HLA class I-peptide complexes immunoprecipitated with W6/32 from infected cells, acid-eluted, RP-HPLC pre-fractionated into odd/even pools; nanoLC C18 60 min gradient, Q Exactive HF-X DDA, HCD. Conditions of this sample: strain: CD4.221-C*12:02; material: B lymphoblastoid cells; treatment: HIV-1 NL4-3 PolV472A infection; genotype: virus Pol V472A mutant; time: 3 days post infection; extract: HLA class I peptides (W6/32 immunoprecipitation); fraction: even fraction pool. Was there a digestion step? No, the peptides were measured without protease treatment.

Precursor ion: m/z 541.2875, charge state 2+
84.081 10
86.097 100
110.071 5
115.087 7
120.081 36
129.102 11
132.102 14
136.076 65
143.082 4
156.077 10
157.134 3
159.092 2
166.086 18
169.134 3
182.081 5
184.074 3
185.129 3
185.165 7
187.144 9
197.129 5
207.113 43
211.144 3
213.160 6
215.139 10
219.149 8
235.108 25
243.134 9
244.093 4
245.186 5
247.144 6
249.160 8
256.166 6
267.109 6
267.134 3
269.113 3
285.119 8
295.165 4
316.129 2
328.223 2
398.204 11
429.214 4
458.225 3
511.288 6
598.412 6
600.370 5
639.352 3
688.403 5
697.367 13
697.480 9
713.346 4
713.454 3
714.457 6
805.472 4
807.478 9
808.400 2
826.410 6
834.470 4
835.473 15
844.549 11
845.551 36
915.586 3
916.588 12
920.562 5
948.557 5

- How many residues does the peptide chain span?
  9 residues.

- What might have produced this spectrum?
  1. AAIEWIIEH, probability 0.99

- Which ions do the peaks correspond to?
  156.08 is y1, 285.12 is y2, 398.20 is y3, 511.29 is y4, 697.37 is y5, 826.41 is y6, 143.08 is b2, 256.17 is b3, 267.11 is y2-H2O, 247.14 is y4-H2O++, 808.40 is y6-H2O, 115.09 is a2, 429.21 is int IEW, 86.10 is imm L/I, 110.07 is imm H, 159.09 is imm W